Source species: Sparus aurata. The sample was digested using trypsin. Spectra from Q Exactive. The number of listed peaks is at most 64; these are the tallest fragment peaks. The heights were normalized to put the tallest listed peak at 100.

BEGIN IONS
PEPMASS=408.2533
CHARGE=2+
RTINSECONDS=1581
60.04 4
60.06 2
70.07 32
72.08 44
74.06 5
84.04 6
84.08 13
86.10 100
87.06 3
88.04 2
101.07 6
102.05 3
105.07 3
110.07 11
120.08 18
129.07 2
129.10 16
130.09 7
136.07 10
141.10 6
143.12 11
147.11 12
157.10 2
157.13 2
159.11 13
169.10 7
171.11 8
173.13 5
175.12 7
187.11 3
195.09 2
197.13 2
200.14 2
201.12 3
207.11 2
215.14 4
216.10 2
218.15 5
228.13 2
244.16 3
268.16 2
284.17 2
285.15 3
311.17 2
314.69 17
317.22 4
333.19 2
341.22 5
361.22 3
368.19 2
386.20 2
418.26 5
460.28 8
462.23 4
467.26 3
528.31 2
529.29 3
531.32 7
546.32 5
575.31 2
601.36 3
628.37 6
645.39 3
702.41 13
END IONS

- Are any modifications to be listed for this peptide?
  No, nothing to report.

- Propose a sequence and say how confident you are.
    LGVQTVAK	confident

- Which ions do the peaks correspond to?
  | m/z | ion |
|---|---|
| 72.08 | imm V |
| 74.06 | imm T |
| 84.04 | imm Q-NH3 |
| 84.08 | imm K-NH3 |
| 86.10 | imm L/I |
| 101.07 | imm Q |
| 129.10 | y1-H2O+ |
| 130.09 | y1-NH3+ |
| 143.12 | a2+ |
| 147.11 | y1+ |
| 157.10 | internal GV |
| 171.11 | b2+ |
| 200.14 | y2-H2O+ |
| 201.12 | y2-NH3+ |
| 218.15 | y2+ |
| 228.13 | internal VQ |
| 285.15 | internal GVQ |
| 317.22 | y3+ |
| 386.20 | internal GVQT |
| 418.26 | y4+ |
| 528.31 | y5-H2O+ |
| 529.29 | y5-NH3+ |
| 546.32 | y5+ |
| 645.39 | y6+ |
| 702.41 | y7+ |

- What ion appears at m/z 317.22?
  For m/z 317.22, the assignment is y3+: the last 3 residues (VAK), charge 1+.

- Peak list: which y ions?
  y1, y2, y3, y4, y5, y6 and y7.

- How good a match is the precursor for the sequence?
  Referenced to the computed m/z of 408.2529, the error is +1.0 ppm.

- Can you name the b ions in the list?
  b2.